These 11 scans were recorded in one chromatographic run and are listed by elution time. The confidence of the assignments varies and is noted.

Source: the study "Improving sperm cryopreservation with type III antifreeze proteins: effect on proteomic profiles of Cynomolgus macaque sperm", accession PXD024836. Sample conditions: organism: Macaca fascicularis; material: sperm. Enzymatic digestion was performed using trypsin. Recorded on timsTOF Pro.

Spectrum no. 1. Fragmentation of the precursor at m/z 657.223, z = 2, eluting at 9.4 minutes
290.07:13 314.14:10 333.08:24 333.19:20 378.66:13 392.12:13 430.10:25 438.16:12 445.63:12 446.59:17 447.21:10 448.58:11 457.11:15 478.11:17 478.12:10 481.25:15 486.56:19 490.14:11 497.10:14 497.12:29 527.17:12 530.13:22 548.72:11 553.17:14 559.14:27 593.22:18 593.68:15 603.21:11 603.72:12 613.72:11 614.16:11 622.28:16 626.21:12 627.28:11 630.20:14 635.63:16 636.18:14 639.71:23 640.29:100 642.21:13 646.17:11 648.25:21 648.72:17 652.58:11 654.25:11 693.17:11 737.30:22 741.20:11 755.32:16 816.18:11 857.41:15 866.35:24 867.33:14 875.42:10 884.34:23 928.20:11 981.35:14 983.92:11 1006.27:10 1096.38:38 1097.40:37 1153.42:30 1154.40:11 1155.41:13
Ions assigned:
ion	m/z
y3+	333.19
y5+	640.29
y6+	737.30
y7+	866.35
y9+	1096.38
y10+	1153.42
b3+	333.08
y5-H2O+	622.28
b4-H2O+	430.10
b5-H2O+	559.14
b7-H2O+	816.18
parent-NH3++	648.72
Suggested sequence: C[Carbamidomethyl]GDDED[Dehydrated]C[Carbamidomethyl]FTGR
Probability: 35%
Other candidates: C[Carbamidomethyl]GDDE[Dehydrated]DC[Carbamidomethyl]FTGR (prob. 30%); C[Carbamidomethyl]GDD[Dehydrated]EDC[Carbamidomethyl]FTGR (prob. 15%); C[Carbamidomethyl]GD[Dehydrated]DEDC[Carbamidomethyl]FTGR (prob. 5%)
Same sequence; the site is what is uncertain.
Measured neutral mass: 1312.431 Da

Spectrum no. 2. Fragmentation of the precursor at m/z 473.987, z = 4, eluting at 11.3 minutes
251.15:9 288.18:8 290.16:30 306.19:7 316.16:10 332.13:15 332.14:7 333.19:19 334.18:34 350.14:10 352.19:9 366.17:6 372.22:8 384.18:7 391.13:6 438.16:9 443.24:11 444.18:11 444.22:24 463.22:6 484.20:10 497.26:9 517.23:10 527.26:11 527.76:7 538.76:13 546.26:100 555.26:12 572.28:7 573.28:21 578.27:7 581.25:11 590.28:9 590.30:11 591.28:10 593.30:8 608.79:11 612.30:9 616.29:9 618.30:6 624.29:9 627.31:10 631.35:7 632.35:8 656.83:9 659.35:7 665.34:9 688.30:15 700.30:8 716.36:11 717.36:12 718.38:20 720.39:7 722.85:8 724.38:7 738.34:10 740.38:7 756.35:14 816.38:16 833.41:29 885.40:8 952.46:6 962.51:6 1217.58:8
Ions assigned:
ion	m/z
y2+	333.19
y4+	590.30
y5+	718.38
y6+	833.41
y8++	538.76
y10++	608.79
y11++	665.34
y12++	722.85
b3+	352.19
y2-NH3+	316.16
y3-H2O+	443.24
y3-NH3+	444.22
y4-H2O+	572.28
y4-NH3+	573.28
y6-NH3+	816.38
y11-NH3++	656.83
b3-H2O+	334.18
b5-H2O+	546.26
b6-H2O+	659.35
b7-H2O+	716.36
internal-LH	251.15
internal-HPD	350.14
internal-KDK	372.22
internal-GT[Dehydrated]DK	384.18
internal-EQW	444.18
internal-PDLGT[Dehydrated]D	581.25
Suggested sequence: TLHPDLGT[Dehydrated]DKDKEQWK
Probability: 65%
Other candidates: TLHPD[Dehydrated]LGTDKDKEQWK (prob. 10%); TLHPDLGTD[Dehydrated]KDKEQWK (prob. 5%)
Same sequence; the site is what is uncertain.
Measured neutral mass: 1891.919 Da

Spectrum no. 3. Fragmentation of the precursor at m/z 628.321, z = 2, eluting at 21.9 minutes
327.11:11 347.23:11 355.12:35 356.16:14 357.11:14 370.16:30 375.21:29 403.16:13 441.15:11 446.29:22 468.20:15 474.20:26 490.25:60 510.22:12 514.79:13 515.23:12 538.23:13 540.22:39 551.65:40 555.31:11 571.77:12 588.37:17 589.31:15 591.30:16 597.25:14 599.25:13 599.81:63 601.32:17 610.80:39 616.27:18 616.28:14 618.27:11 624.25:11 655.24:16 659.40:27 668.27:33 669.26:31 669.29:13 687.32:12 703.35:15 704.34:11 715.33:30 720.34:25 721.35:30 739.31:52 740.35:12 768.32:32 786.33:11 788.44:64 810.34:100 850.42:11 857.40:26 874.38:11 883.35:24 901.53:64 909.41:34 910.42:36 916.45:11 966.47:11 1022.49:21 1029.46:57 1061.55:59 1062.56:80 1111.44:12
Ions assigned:
ion	m/z
y3+	347.23
y4+	446.29
y6+	588.37
y7+	659.40
y8+	788.44
y9+	901.53
y10+	1061.55
y11++	599.81
b3+	355.12
b4+	468.20
b5+	597.25
b6+	668.27
b7+	739.31
b7++	370.16
b8+	810.34
b9+	909.41
b10+	1022.49
y11-NH3++	591.30
a3+	327.11
internal-C[Carbamidomethyl]LE	403.16
internal-C[Carbamidomethyl]LEA	474.20
internal-HC[Carbamidomethyl]LE	540.22
b9+ 13C	910.42
Suggested sequence: GHC[Carbamidomethyl]LEAAAVLSK
Probability: 99%
Other candidates: none close
Explained intensity: 48%; Measured neutral mass: 1254.627 Da

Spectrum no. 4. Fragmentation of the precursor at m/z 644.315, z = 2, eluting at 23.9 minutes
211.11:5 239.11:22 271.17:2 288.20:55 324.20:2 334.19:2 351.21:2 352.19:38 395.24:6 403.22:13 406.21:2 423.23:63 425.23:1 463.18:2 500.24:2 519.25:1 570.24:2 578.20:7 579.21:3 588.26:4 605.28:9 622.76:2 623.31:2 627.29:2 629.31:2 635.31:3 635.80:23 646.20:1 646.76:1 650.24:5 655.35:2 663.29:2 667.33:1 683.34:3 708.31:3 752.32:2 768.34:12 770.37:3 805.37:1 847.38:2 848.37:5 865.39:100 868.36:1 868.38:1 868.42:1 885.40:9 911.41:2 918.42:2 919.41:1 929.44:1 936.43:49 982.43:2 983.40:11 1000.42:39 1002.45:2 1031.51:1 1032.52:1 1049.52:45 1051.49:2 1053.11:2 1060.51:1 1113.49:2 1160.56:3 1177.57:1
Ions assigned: nothing assigned
Suggested sequence: no reliable match
Measured neutral mass: 1286.615 Da

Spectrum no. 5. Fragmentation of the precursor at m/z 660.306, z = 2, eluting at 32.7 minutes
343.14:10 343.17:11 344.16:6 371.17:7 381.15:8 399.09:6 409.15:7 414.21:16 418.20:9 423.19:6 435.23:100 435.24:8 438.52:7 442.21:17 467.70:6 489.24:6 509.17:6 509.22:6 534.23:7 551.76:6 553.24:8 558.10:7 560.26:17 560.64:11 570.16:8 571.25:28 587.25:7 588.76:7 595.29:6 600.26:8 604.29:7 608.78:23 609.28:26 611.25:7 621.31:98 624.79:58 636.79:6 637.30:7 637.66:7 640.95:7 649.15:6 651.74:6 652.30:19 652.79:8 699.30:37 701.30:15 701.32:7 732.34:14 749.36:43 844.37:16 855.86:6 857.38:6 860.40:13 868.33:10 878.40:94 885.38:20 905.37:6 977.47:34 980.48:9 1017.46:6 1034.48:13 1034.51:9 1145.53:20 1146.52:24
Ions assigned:
ion	m/z
y3+	435.23
y4+	621.31
y5+	749.36
y6+	878.40
y7+	977.47
y7++	489.24
y8+	1034.51
y10++	624.79
b4+	343.14
b5+	442.21
b6+	571.25
b7+	699.30
b8+	885.38
b10+	1145.53
y3-NH3+	418.20
y4-NH3+	604.29
y5-NH3+	732.34
y6-H2O+	860.40
y8-NH3+	1017.46
b6-H2O+	553.24
a5+	414.21
a8+	857.38
internal-MT[Dehydrated]GV	371.17
Suggested sequence: AMT[Dehydrated]GVEQWPYR
Probability: 85%
Other candidates: none close
Explained intensity: 63%; Measured neutral mass: 1318.597 Da

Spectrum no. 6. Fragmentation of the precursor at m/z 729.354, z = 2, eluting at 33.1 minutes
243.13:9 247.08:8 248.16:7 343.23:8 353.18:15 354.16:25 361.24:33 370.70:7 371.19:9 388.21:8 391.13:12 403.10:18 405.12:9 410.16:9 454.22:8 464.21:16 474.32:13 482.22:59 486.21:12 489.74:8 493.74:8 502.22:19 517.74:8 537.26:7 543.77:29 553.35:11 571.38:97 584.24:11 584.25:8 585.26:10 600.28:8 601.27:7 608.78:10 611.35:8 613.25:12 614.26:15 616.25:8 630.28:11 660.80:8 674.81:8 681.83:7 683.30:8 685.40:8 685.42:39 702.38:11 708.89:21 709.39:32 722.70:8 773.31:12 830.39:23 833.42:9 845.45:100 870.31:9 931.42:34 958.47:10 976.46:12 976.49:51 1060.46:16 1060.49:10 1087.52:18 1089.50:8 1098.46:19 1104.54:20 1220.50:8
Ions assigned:
ion	m/z
y2+	248.16
y3+	361.24
y4+	474.32
y5+	571.38
y6+	685.42
y7+	845.45
y8+	976.49
y9+	1104.54
b2+	243.13
b3+	354.16
b4+	482.22
y3-H2O+	343.23
y8-H2O+	958.47
y9-NH3+	1087.52
y9-H2O++	543.77
b4-H2O+	464.21
b7-NH3+	870.31
internal-LE[Dehydrated]Q	353.18
Suggested sequence: ELE[Dehydrated]QMC[Carbamidomethyl]NPIITK
Probability: 75%
Other candidates: E[Dehydrated]LEQMC[Carbamidomethyl]NPIITK (prob. 15%)
Same sequence; the site is what is uncertain.
Measured neutral mass: 1456.693 Da

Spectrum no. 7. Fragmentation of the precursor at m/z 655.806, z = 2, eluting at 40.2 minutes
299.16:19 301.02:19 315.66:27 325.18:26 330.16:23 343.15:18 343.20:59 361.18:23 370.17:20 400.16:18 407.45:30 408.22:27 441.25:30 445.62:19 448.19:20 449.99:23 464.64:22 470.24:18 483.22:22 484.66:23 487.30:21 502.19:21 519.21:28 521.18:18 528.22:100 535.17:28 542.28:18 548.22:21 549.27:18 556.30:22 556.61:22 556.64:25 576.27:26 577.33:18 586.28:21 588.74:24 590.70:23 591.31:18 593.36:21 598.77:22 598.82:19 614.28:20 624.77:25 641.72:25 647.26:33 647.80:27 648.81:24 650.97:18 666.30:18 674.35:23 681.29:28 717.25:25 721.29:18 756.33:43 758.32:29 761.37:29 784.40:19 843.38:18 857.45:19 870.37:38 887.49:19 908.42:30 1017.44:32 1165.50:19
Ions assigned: nothing assigned
Suggested sequence: no reliable match
Measured neutral mass: 1309.597 Da

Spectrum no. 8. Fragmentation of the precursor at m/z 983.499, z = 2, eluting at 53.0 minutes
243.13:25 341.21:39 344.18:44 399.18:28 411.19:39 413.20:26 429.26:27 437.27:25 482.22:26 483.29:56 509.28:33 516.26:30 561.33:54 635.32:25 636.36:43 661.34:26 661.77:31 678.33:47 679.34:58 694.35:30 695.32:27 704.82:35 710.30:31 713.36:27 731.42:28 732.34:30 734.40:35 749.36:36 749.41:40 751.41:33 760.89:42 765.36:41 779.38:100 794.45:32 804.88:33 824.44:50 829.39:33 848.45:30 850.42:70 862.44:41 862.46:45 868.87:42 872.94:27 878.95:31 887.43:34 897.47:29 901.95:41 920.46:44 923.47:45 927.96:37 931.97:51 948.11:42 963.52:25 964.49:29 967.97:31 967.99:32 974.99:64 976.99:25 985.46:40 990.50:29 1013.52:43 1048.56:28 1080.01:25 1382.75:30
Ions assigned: nothing assigned
Suggested sequence: no confident match
Measured neutral mass: 1964.983 Da

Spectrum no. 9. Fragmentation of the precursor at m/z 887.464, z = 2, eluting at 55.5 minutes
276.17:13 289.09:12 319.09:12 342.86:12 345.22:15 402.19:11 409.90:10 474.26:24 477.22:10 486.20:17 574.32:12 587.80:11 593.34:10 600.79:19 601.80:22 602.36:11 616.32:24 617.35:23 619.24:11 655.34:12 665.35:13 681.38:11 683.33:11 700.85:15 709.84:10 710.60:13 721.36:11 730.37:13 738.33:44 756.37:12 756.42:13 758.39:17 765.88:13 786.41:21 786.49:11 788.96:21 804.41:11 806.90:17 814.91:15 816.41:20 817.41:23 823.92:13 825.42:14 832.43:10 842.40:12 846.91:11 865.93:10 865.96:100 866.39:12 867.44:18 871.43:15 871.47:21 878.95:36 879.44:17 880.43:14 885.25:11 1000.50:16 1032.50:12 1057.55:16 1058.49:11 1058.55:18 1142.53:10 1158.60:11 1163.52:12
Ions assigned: nothing assigned
Suggested sequence: none found
Measured neutral mass: 1772.913 Da

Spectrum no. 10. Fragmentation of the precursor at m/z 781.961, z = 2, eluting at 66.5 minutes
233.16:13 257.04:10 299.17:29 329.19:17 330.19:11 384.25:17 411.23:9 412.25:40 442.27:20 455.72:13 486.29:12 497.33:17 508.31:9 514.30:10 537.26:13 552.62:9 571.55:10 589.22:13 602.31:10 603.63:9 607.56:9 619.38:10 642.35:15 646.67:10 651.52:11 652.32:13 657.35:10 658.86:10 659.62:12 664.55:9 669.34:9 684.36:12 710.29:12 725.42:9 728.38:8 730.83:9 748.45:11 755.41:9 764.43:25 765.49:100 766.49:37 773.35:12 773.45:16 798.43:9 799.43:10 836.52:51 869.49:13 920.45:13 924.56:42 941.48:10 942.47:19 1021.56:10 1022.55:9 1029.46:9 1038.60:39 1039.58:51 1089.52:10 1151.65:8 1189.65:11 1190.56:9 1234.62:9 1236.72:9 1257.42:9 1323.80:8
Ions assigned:
ion	m/z
y3+	329.19
y4+	442.27
y7+	765.49
y8+	836.52
y10+	1038.60
y11+	1151.65
y14++	725.42
b3+	299.17
b4+	412.25
b8+	798.43
y7-NH3+	748.45
y10-NH3+	1021.56
b5-NH3+	508.31
parent-NH3++	773.45
Suggested sequence: LQGLLN[Deamidated]SAPLLLPGR
Probability: 95%
Other candidates: none close
Explained intensity: 36%; Measured neutral mass: 1561.907 Da

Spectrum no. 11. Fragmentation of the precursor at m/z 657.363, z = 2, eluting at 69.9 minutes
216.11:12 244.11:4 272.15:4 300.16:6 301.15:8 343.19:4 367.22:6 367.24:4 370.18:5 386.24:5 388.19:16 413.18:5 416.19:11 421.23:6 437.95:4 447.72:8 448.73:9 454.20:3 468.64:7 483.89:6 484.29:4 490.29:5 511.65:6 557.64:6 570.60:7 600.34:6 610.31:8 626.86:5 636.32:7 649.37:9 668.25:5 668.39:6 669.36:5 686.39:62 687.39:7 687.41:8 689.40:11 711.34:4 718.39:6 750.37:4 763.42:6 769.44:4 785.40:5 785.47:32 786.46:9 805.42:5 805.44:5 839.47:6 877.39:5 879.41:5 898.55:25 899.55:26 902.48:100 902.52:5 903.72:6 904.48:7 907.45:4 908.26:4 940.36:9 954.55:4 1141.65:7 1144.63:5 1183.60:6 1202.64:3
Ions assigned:
ion	m/z
y6+	686.39
y7+	785.47
y8+	898.55
y10+	1141.65
b4+	416.19
y8+ 13C	899.55
Suggested sequence: TAGWIVPIGMLR
Probability: 80%
Other candidates: none close
Measured neutral mass: 1312.711 Da